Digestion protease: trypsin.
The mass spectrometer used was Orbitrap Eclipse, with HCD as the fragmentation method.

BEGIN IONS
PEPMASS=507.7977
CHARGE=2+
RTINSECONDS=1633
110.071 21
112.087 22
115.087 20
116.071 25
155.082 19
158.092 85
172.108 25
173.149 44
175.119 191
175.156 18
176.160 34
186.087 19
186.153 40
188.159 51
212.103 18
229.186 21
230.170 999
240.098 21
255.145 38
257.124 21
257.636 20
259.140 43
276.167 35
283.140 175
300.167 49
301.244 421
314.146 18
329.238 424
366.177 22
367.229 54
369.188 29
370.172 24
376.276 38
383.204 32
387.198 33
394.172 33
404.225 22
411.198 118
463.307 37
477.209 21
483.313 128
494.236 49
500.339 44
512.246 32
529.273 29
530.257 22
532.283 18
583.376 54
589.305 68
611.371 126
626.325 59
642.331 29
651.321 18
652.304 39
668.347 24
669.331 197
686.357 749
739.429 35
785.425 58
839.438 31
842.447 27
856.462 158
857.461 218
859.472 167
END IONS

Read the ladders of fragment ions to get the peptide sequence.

Charge 2+ and m/z 507.7977 put the neutral mass of the precursor at 1013.581 Da.

y ladder, starting at 19.018 for water plus a proton, read from the C-terminus:
y1 175.119: +156.101 = R
y2 276.167: +101.048 = T
y3 404.225: +128.058 = Q
y4 532.283: +128.058 = Q
y5 589.305: +57.022 = G
y6 686.357: +97.052 = P
Going from the last y ion to the whole peptide (MH+): 328.23 = V with the terminal +229.16

In the b series, reading runs from the N-terminus and begins at a proton (1.007):
b1 329.238: +328.231 = V with the terminal +229.16
b3 483.313: +154.075 = tentatively G + P, order unknown
b4 611.371: +128.058 = Q
b5 739.429: +128.058 = Q
Subtracting water and the last b ion from MH+: 257.15 = tentatively R + T, order unknown

Match = (tmt)-VPGQQTR, mass (calc.) = 1013.582 Da.

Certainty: 99%
Assignments:
m/z 175.12: y(1)
m/z 276.17: y(2)
m/z 404.23: y(3)
m/z 532.28: y(4)
m/z 589.31: y(5)
m/z 686.36: y(6)
m/z 329.24: b(1)
m/z 483.31: b(3)
m/z 611.37: b(4)
m/z 739.43: b(5)
m/z 158.09: y(1)-NH3
m/z 259.14: y(2)-NH3
m/z 387.20: y(3)-NH3
m/z 668.35: y(6)-H2O
m/z 669.33: y(6)-NH3
m/z 301.24: a(1)
m/z 583.38: a(4)
m/z 155.08: PG internal
m/z 186.09: GQ internal
m/z 257.12: QQ internal
m/z 283.14: PGQ internal
m/z 314.15: GQQ internal
m/z 411.20: PGQQ internal
m/z 512.25: PGQQT internal
m/z 112.09: immonium R-NH3
m/z 230.17: intact tag